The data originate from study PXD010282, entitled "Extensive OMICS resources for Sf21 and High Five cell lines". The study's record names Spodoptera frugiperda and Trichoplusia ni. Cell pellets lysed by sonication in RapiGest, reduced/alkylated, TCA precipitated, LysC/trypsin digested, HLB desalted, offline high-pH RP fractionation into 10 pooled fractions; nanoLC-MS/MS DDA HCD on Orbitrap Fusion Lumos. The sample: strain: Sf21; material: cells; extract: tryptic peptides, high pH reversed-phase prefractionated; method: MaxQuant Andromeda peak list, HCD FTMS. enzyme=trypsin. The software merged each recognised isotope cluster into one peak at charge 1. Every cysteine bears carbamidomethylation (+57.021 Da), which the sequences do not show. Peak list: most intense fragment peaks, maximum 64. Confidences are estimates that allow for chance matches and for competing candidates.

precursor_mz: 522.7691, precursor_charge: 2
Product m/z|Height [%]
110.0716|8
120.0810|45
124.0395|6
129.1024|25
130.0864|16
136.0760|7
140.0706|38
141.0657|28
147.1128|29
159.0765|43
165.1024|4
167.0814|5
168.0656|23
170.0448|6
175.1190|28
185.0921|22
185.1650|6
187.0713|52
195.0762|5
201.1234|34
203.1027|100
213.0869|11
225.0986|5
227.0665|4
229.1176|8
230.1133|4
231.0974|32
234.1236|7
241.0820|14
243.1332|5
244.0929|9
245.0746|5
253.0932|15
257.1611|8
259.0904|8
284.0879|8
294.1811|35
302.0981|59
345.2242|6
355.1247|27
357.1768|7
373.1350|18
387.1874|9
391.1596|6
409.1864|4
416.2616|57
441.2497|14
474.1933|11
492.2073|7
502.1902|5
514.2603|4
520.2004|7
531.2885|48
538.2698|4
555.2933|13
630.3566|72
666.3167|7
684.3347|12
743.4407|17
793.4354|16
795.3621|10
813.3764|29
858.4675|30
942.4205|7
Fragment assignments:
ion	m/z
y1 +R	175.12
y3 +AV	345.22
y4 +A	416.26
y5 +D	531.29
y6 +V	630.36
y7 +I	743.44
y8 +D	858.47
b2 +GE	187.07
b3 +D	302.10
y2-NH3	257.16
b3-H2O	284.09
a2	159.08
int. VDAA	357.18
Likeliest peptide: GEDIVDAAVR [0.99]
Modified residues: none
Formula: C43H73N13O17
Monoisotopic mass: 1043.5247 Da
Mass error: -1.0 ppm
Explained intensity: 36%
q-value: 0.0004
Protein match: Uncharacterized protein LOC118263972 (LOC118263972, A0A9R0EGC4)
Neutral mass: 1043.524 Da
Order not fixed by the main ion series: G1-E2, A8-V9